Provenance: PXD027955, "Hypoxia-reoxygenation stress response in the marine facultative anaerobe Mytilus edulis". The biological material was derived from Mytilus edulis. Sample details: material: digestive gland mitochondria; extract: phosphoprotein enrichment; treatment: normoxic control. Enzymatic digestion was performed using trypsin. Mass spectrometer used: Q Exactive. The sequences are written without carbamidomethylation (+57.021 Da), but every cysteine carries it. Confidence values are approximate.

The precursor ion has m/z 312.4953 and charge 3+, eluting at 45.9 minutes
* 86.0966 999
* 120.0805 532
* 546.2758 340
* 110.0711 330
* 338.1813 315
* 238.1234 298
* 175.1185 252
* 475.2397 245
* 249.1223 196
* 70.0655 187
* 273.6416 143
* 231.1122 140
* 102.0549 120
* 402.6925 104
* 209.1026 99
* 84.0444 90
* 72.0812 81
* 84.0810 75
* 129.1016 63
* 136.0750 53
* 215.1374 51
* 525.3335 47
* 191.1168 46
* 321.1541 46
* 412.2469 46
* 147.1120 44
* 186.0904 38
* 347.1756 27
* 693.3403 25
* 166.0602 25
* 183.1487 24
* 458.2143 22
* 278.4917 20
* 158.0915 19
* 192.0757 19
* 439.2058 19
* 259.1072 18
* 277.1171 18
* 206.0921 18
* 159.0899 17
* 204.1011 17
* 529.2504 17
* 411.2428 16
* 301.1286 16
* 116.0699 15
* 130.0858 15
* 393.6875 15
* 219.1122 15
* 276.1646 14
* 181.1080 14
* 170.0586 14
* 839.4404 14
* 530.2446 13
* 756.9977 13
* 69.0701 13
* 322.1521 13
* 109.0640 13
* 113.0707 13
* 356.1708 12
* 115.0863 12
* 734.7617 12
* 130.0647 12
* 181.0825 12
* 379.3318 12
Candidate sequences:
  LEFAHYR, 99%
PTMs: none; Monoisotopic mass: 934.4661 Da; Share of listed intensity explained: 80%; Bonds covered: 5 of 6; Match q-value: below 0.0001
Ions assigned:
* 86.0966 999 (immonium L/I)
* 120.0805 532 (immonium F)
* 546.2758 340 (y4)
* 110.0711 330 (immonium H)
* 338.1813 315 (y2)
* 238.1234 298 (y3(2+))
* 175.1185 252 (y1)
* 475.2397 245 (y3)
* 249.1223 196 (int. EF-CO)
* 70.0655 187 (unassigned)
* 273.6416 143 (y4(2+))
* 231.1122 140 (unassigned)
* 102.0549 120 (immonium E)
* 402.6925 104 (y6-H2O(2+))
* 209.1026 99 (int. AH)
* 84.0444 90 (immonium E-H2O)
* 72.0812 81 (unassigned)
* 84.0810 75 (unassigned)
* 129.1016 63 (unassigned)
* 136.0750 53 (immonium Y)
* 215.1374 51 (a2)
* 525.3335 47 (unassigned)
* 191.1168 46 (int. FA-CO)
* 321.1541 46 (y2-NH3)
* 412.2469 46 (unassigned)
* 147.1120 44 (unassigned)
* 186.0904 38 (unassigned)
* 347.1756 27 (y5(2+))
* 693.3403 25 (y5)
* 166.0602 25 (unassigned)
* 183.1487 24 (unassigned)
* 458.2143 22 (y3-NH3)
* 278.4917 20 (unassigned)
* 158.0915 19 (y1-NH3)
* 192.0757 19 (unassigned)
* 439.2058 19 (unassigned)
* 259.1072 18 (int. EF-H2O)
* 277.1171 18 (int. EF)
* 206.0921 18 (unassigned)
* 159.0899 17 (unassigned)
* 204.1011 17 (unassigned)
* 529.2504 17 (y4-NH3)
* 411.2428 16 (unassigned)
* 301.1286 16 (int. HY)
* 116.0699 15 (unassigned)
* 130.0858 15 (unassigned)
* 393.6875 15 (unassigned)
* 219.1122 15 (int. FA)
* 276.1646 14 (unassigned)
* 181.1080 14 (int. AH-CO)
* 170.0586 14 (unassigned)
* 839.4404 14 (unassigned)
* 530.2446 13 (unassigned)
* 756.9977 13 (unassigned)
* 69.0701 13 (unassigned)
* 322.1521 13 (unassigned)
* 109.0640 13 (unassigned)
* 113.0707 13 (unassigned)
* 356.1708 12 (int. FAH)
* 115.0863 12 (unassigned)
* 734.7617 12 (unassigned)
* 130.0647 12 (unassigned)
* 181.0825 12 (unassigned)
* 379.3318 12 (unassigned)